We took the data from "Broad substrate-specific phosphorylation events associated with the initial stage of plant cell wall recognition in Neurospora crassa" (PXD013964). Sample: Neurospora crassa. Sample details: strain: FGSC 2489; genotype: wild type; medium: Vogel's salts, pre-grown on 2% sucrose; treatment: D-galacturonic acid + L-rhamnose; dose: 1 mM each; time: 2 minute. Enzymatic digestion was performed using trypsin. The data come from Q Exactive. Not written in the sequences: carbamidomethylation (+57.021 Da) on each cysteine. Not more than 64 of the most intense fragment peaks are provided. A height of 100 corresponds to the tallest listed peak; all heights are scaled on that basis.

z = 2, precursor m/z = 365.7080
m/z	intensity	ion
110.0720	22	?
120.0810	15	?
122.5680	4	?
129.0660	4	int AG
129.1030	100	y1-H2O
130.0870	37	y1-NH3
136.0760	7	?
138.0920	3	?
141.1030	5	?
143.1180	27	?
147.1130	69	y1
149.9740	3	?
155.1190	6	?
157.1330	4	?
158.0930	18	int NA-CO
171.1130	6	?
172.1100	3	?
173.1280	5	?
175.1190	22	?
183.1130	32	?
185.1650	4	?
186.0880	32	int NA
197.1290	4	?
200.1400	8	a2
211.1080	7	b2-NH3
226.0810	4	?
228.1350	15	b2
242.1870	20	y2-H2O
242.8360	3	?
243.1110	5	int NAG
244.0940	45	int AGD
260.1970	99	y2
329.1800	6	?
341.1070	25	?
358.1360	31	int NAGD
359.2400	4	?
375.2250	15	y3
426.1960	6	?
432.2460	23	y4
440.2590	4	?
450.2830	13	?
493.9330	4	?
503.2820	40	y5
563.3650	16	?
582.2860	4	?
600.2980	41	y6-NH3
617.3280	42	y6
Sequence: INAGDLK
Match confidence: 0.99
Error: -0.9 ppm
Share of listed intensity explained: 72%
Organism: Neurospora crassa
Neutral mass: 729.401 Da